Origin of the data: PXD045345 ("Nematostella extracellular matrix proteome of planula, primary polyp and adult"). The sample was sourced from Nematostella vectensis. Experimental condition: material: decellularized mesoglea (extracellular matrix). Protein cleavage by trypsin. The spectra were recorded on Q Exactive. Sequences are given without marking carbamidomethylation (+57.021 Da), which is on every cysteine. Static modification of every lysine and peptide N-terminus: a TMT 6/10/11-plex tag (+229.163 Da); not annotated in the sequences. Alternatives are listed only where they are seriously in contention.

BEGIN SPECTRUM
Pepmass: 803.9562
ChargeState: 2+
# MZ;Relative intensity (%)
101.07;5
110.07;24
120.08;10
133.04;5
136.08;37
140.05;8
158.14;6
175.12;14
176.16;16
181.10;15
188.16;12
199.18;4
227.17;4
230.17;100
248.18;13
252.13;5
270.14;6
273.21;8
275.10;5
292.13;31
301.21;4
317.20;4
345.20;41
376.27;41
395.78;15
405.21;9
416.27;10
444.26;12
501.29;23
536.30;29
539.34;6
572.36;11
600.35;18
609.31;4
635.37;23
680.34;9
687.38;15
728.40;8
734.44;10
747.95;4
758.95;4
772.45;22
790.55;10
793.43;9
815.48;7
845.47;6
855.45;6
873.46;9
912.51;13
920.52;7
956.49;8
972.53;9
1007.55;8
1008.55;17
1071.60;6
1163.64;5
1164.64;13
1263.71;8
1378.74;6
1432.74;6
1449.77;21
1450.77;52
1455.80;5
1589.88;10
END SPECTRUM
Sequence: DVGVSWVVCK
Reliability: firm, 99%
Molecular formula: C67[13C]8H121N15[15N]2O19S; Calculated monoisotopic mass: 1605.8954 Da; Precursor error: +1.5 ppm; Intensity explained: 45%; Cleavages seen: 9 of 9; Organism: Nematostella vectensis; Order not shown by the fragments: none
Fragment matches: y1 = 376.27, y2 = 536.30, y3 = 635.37, y4 = 734.44, y5 = 920.52, y6 = 1007.55, y8 = 1163.64, b1 = 345.20, b2 = 444.26, b3 = 501.29, b4 = 600.35, b5 = 687.38, b6 = 873.46, b7 = 972.53, b8 = 1071.60, b6-H2O = 855.45, a1 = 317.20, a2 = 416.27, a4 = 572.36, a6 = 845.47, immonium C(cam) = 133.04, whole tag = 230.17